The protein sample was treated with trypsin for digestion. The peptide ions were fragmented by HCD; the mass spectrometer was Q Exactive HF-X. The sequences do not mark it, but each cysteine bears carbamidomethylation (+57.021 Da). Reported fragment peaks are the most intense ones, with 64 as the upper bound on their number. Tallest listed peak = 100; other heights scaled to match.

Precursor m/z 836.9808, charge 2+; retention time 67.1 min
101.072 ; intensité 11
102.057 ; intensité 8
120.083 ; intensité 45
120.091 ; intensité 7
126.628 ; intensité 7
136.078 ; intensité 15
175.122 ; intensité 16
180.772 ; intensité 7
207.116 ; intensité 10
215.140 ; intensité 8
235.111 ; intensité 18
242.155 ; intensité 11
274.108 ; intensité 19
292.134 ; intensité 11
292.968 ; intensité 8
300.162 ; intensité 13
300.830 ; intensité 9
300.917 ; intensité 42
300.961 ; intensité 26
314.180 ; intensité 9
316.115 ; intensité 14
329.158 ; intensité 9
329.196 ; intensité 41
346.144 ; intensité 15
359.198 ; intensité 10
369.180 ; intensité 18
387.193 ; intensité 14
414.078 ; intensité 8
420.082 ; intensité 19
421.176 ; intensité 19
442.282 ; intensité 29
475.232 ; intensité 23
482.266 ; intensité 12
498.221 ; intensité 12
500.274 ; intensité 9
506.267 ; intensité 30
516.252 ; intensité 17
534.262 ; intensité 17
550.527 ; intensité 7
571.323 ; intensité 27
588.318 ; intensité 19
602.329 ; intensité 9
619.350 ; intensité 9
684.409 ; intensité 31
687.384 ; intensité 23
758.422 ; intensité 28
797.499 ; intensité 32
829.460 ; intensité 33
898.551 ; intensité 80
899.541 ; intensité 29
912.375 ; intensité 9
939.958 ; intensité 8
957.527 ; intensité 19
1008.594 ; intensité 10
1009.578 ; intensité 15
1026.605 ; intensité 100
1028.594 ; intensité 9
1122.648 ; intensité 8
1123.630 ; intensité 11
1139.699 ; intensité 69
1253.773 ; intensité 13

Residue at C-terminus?
Arginine (R)

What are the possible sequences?
FSEGLLQTLIEIGPR
Reliability: firm

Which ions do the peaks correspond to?
101.072	immonium Q
102.057	immonium E
120.083	immonium F
175.122	y1
207.116	a2
215.140	internal TL
235.111	b2
274.108	internal SEG
329.196	y3
346.144	b3-H2O
387.193	internal SEGL
421.176	b4
442.282	y4
506.267	a5
516.252	b5-H2O
534.262	b5
571.323	y5
684.409	y6
797.499	y7
898.551	y8
1008.594	y9-H2O
1009.578	y9-NH3
1026.605	y9
1122.648	y10-NH3
1139.699	y10

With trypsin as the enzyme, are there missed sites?
No site was missed.